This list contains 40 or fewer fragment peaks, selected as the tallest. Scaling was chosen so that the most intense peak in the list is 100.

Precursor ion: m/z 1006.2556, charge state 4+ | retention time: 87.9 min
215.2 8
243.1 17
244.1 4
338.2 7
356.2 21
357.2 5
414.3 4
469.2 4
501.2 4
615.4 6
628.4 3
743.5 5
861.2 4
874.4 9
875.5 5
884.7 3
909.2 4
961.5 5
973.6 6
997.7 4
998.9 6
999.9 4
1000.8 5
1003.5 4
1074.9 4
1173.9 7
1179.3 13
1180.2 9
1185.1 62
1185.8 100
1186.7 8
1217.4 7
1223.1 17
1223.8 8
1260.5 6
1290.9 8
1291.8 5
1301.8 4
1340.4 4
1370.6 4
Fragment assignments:
* 414.3 = y4
* 501.2 = y5
* 615.4 = y6
* 743.5 = y7
* 874.4 = y8
* 973.6 = y9
* 1301.8 = y24^2
* 1185.1 = y33^3
* 1260.5 = y35^3
* 243.1 = b2
* 356.2 = b3
* 469.2 = b4
* 1223.8 = b23^2
* 338.2 = b3-H2O
* 215.2 = a2
* 1179.3 = y33-H2O^3 or y33-NH3^3
* 357.2 = b3 13C
* 875.5 = y8 13C
Candidates: {"ELLLPNWQGSGSHGLTIAQRDDGVFVQEVMQNSPAAR at M+1": "85%"}
PTMs: none
Elemental formula: C174H274N52O56S
Theoretical neutral mass: 4019.9912 Da
Intensity explained: 47%
Bonds covered: 11 of 36
From protein: AHNAK nucleoprotein (Ahnak, E9Q616)
Taxon: Mus musculus
Observed mass: 4020.993 Da (M+1 peak)
Residues the ladder does not order: E1-L2, P5-H13, G14-G23, V24-E28, P34-R37

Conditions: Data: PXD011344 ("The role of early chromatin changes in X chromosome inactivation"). Species of origin: Mus musculus. The sample: strain: TX1072 female embryonic stem cell line or derived clone; material: embryonic stem cell nuclear extract; extract: anti-FLAG immunoprecipitation, on-bead digest. Protease for the digest: trypsin. MS/MS on Orbitrap Fusion, fragmentation by HCD. Low-resolution MS/MS; allow 0.5 m/z on fragment masses.